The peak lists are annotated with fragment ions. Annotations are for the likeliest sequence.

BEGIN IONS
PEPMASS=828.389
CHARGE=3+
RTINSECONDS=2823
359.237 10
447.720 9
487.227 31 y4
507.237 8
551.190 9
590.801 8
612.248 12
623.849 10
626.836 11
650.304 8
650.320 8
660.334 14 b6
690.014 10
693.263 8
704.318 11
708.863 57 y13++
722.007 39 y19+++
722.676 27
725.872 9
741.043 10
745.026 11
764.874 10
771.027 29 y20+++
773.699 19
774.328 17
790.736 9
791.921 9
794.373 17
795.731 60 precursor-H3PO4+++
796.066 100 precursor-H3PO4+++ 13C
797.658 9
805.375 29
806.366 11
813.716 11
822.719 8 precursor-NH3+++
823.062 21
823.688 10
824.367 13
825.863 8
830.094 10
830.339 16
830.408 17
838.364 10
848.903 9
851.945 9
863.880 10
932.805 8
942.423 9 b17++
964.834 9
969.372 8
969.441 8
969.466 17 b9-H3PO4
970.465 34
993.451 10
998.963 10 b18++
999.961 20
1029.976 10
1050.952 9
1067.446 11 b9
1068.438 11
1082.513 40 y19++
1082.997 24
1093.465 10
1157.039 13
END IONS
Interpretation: ATFPDKEPT[+79.9663]PPPITSSHLPSHF
Confidence: speculative, 25%

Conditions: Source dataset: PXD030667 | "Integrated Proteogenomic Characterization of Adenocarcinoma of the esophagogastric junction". The origin of the sample is Homo sapiens. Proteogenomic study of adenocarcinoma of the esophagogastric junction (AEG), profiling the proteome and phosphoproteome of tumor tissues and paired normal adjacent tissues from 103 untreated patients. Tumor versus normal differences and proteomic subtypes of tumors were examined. Proteins were digested with trypsin. Instrument for these spectra: autoflex.